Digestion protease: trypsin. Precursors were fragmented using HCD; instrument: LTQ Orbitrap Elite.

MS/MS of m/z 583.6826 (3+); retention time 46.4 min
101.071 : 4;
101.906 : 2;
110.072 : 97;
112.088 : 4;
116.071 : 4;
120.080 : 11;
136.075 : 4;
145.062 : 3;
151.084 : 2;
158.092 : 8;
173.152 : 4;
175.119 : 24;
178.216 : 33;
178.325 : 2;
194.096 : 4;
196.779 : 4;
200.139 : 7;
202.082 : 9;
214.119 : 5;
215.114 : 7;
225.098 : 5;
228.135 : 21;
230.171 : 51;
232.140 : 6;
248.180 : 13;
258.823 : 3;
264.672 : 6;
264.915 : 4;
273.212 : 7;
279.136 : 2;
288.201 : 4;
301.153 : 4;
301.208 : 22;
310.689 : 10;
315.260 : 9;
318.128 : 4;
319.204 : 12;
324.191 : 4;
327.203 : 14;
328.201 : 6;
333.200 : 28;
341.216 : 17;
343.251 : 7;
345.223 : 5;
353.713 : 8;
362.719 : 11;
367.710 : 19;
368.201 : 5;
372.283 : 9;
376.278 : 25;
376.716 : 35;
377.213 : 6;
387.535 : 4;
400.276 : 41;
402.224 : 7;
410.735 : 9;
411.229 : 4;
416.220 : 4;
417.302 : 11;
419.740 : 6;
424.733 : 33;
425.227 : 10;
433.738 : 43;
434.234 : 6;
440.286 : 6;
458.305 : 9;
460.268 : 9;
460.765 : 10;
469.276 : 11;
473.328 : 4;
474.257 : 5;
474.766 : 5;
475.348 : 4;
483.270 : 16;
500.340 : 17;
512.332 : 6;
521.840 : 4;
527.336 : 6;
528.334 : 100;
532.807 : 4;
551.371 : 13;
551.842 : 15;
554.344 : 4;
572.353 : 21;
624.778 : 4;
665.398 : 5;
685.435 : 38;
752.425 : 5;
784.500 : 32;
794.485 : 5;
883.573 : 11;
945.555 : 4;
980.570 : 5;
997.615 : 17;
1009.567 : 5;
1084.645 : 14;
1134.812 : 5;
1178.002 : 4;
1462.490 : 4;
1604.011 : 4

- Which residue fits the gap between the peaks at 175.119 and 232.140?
  Peak-to-peak difference 57.021; matches glycine (G), residue mass 57.021.

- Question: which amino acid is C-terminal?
  The residue is arginine (R).

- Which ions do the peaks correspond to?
  Q immonium	101.071
H immonium	110.072
R-NH3 immonium	112.088
y1-NH3	158.092
y1	175.119
internal VQ-CO	200.139
internal SN	202.082
internal NV	214.119
y2-NH3	215.114
internal HS	225.098
internal VQ	228.135
intact tag	230.171
y2	232.140
a1	273.212
internal SNV	301.153
b1	301.208
b4-H2O^2+	324.191
internal VIN	327.203
y3-NH3	328.201
b4^2+	333.200
internal INL	341.216
y3	345.223
b5-H2O^2+	367.710
b5-NH3^2+	368.201
a2	372.283
b5^2+	376.716
b2	400.276
b6-H2O^2+	424.733
b6-NH3^2+	425.227
b6^2+	433.738
internal VINL	440.286
y4	458.305
b7^2+	483.270
a3	500.340
b3	528.334
b8^2+	532.807
y5	572.353
b4	665.398
y6	685.435
b5	752.425
y7	784.500
y8	883.573
y9	997.615
y10	1084.645

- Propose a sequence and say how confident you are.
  {"(+229.16)-AVQHSNVVINLIGR": "almost certain"}

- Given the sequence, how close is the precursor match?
  Computed m/z 583.6826, giving 0.0 ppm error.

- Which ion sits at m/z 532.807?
  For m/z 532.807, the assignment is b8^2+: the first 8 residues (AVQHSNVV), charge 2+.